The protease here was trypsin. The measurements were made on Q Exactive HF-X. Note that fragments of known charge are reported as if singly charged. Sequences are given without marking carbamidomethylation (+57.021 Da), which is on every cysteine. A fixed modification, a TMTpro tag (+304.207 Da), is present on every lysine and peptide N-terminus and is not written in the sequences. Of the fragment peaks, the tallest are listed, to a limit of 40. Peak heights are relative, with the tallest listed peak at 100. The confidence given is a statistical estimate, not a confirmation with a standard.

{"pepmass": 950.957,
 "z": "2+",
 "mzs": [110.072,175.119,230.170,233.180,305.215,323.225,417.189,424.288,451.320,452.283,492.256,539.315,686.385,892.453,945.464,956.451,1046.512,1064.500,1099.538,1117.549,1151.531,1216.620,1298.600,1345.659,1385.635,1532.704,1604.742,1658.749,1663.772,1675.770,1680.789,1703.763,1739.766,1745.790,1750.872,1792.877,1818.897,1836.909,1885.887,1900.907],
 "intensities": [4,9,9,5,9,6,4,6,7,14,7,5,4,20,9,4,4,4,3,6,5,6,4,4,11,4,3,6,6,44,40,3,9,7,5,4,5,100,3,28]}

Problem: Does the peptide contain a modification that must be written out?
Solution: Yes, specifically oxidation on M11.

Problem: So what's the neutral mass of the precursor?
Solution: 1899.899 Da, found by subtracting 1.00728 from the m/z and multiplying the difference by 2.

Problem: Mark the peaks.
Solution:
  175.119 y(1)
  305.215 tag ion
  424.288 a(1)
  452.283 b(1)
  492.256 y(4)-CH4SO
  539.315 b(2)
  686.385 b(3)
  892.453 y(8)-CH4SO
  945.464 b(6)
  956.451 y(8)
  1046.512 b(7)
  1064.500 y(10)-CH4SO
  1099.538 b(8)-H2O
  1117.549 b(8)
  1151.531 y(11)-CH4SO
  1216.620 b(9)
  1298.600 y(12)-CH4SO
  1345.659 b(10)
  1385.635 y(13)-CH4SO
  1900.907 precursor

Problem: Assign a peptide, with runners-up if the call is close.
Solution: FSFSGDTAVEM(ox)SFR
Confidence: confident

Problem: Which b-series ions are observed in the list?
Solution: b1, b2, b3, b6, b7, b8, b9 and b10.

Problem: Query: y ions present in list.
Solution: y1 and y8.

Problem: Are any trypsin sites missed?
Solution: Zero.